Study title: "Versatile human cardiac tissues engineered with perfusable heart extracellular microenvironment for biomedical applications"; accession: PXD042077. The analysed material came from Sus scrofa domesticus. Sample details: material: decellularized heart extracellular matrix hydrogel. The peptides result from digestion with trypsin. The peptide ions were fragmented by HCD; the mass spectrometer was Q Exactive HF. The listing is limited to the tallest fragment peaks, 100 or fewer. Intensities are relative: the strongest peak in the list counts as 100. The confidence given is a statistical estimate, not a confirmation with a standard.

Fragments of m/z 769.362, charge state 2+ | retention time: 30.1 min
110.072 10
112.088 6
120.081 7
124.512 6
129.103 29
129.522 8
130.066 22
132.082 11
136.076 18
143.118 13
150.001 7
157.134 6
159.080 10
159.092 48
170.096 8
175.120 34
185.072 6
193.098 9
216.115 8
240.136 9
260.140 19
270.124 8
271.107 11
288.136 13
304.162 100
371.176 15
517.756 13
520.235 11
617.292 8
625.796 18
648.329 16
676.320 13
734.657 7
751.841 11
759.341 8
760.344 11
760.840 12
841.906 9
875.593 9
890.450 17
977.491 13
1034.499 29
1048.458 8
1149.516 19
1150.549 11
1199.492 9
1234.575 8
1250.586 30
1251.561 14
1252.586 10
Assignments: 175.120 -> y1 +R, 304.162 -> y2 +E, 520.235 -> y4 +TD, 648.329 -> y5 +K, 890.450 -> y7 +EI, 977.491 -> y8 +S, 1034.499 -> y9 +G, 517.756 -> y9^2, 1149.516 -> y10 +D, 1250.586 -> y11 +T, 625.796 -> y11^2, 676.320 -> y12^2 +T, 288.136 -> b2 +WT, 1234.575 -> b11, 617.292 -> y11-NH3^2, 270.124 -> b2-H2O, 371.176 -> b3-H2O, 260.140 -> a2, 760.344 -> precursor-H2O^2, 760.840 -> precursor-NH3^2, 112.088 -> imm R-NH3, 159.092 -> imm W
Proposed peptide: WTTDGSEIKTDER - secure
Elemental formula: C64H100N18O26; Calculated monoisotopic mass: 1536.7056 Da; Observed mass: 1536.709 Da